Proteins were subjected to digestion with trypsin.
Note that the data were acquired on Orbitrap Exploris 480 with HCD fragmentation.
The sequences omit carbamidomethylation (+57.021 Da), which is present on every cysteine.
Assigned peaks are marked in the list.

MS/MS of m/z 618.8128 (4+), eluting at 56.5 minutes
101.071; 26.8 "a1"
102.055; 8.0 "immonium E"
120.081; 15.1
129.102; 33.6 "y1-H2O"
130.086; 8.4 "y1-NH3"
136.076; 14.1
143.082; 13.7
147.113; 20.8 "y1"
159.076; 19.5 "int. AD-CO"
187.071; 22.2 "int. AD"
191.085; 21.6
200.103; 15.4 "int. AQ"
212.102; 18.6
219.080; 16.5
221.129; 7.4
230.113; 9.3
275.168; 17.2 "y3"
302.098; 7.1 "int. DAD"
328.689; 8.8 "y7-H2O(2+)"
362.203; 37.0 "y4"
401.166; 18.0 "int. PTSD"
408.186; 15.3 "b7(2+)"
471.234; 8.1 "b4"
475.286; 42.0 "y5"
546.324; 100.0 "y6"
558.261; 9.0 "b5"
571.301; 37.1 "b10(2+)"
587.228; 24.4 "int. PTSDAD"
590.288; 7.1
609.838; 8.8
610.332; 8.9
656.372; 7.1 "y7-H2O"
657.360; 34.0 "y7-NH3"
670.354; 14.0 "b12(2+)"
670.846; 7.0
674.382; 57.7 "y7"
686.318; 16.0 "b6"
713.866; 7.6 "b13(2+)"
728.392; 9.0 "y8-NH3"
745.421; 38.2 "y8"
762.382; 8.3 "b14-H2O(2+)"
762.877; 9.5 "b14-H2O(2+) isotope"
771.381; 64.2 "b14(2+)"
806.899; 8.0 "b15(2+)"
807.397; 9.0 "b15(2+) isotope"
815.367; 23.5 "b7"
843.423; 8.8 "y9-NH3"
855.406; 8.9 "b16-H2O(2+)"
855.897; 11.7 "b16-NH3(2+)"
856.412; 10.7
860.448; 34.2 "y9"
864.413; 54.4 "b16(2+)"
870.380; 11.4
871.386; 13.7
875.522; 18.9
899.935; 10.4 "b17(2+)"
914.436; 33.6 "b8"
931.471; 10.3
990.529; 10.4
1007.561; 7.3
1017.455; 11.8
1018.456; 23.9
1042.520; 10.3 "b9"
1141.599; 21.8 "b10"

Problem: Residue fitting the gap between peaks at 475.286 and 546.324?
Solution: The residue mass of alanine (A) is 71.037, which matches the gap of 71.038.

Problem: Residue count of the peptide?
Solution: The peptide has 24 residues.

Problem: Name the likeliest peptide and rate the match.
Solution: QRADSQEVKVPTSDADAQALSGAK (0.98)

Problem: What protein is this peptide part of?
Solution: OmpA family protein (RL2752, Q1MFN3, Rhizobium johnstonii), residues 390 to 413 (shared; other genes: 2).

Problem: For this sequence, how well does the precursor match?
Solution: Calculated m/z 618.8136 implies an error of -1.3 ppm.